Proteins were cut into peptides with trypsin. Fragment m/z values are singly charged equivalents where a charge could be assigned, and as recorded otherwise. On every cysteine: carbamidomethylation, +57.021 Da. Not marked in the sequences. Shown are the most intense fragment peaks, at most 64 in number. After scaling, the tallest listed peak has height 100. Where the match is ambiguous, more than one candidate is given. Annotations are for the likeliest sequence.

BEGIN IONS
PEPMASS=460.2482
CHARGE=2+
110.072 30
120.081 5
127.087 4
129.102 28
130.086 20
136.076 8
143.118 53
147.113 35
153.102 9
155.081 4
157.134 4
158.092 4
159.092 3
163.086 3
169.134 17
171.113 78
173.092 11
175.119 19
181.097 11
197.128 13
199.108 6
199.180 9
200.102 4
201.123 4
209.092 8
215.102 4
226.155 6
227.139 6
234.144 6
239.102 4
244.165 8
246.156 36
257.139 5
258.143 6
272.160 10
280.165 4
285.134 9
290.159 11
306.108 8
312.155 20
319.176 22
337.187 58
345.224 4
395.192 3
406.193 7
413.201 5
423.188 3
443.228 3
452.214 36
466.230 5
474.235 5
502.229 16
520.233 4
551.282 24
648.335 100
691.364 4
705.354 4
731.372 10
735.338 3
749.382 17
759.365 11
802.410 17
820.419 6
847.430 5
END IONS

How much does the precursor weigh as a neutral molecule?
The neutral mass is 918.482 Da, from (m/z − 1.00728) × 2.

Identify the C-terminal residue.
K (lysine).

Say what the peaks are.
147.11 = y1+ +K, 337.19 = y2+ +W[Trp->Kynurenin], 452.21 = y3+ +D, 551.28 = y4+ +V, 648.34 = y5+ +P, 749.38 = y6+ +T, 820.42 = y7+ +A, 171.11 = b2+ +VA, 272.16 = b3+ +T, 129.10 = y1-H2O+, 130.09 = y1-NH3+, 319.18 = y2-H2O+, 731.37 = y6-H2O+, 802.41 = y7-H2O+, 153.10 = b2-H2O+, 143.12 = a2+, 244.17 = a3+, 155.08 = internal AT-H2O, 169.13 = internal PV-CO, 173.09 = internal AT, 181.10 = internal TP-H2O, 197.13 = internal PV, 199.11 = internal TP, 215.10 = internal VD, 306.11 = internal DW[Trp->Kynurenin], 312.16 = internal PVD, 413.20 = internal TPVD, 502.23 = internal PVDW[Trp->Kynurenin], 159.09 = immonium W

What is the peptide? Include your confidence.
{"VATPVDW[Trp->Kynurenin]K": "probable, 90%"}

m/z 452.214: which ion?
The signal at m/z 452.214 corresponds to y3+, namely the last 3 residues (DWK), charge 1+.

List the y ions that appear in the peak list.
y1, y2, y3, y4, y5, y6 and y7.

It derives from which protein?
1-Cys peroxiredoxin (LOC118267240, A0A2H1WM86, Spodoptera frugiperda), residues 172 to 179; number of other genes with the same peptide: 1.